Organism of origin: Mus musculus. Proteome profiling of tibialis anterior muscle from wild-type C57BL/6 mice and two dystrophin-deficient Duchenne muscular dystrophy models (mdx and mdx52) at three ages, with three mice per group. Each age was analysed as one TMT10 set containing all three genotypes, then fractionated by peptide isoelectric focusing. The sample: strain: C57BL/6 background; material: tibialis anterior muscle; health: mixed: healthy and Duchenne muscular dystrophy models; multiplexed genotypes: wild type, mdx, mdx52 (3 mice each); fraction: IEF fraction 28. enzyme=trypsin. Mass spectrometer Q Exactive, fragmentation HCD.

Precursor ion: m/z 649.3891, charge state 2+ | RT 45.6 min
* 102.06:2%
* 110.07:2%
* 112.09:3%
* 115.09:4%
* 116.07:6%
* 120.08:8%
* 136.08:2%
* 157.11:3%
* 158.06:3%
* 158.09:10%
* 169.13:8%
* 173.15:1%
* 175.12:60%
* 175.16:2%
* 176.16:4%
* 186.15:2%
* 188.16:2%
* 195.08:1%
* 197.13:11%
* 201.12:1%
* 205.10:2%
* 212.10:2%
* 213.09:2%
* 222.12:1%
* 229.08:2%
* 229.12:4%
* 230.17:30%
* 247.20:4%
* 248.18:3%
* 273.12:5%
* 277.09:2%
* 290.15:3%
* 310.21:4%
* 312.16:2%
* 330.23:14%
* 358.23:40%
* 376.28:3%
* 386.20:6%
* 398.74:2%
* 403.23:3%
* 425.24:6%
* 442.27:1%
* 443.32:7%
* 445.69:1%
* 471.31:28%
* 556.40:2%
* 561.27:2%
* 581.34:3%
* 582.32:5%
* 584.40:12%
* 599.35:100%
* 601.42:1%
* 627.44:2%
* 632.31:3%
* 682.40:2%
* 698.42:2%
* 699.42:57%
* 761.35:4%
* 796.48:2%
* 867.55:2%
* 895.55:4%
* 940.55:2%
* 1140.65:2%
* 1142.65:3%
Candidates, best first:
#1 (tmt)-VAALDPVLDR (likely)
#2 (tmt)-VAALDPVDLR (unlikely)
Two adjacent residues could be the other way round.
Neutral mass: 1296.764 Da
What each peak is (first sequence):
y1: 175.12
y2: 290.15
y3: 403.23
y5: 599.35
b3: 471.31
b4: 584.40
b5: 699.42
b6: 796.48
b7: 895.55
y1-H2O: 157.11
y1-NH3: 158.09
y2-NH3: 273.12
y3-NH3: 386.20
y5-H2O: 581.34
y5-NH3: 582.32
a3: 443.32
a4: 556.40
a7: 867.55
int(PV-CO): 169.13
int(PV): 197.13
int(LD-CO): 201.12
int(DP): 213.09
int(LD): 229.12
int(PVL): 310.21
int(DPV): 312.16
int(LDPV): 425.24
imm(R-NH3): 112.09
tag ion: 230.17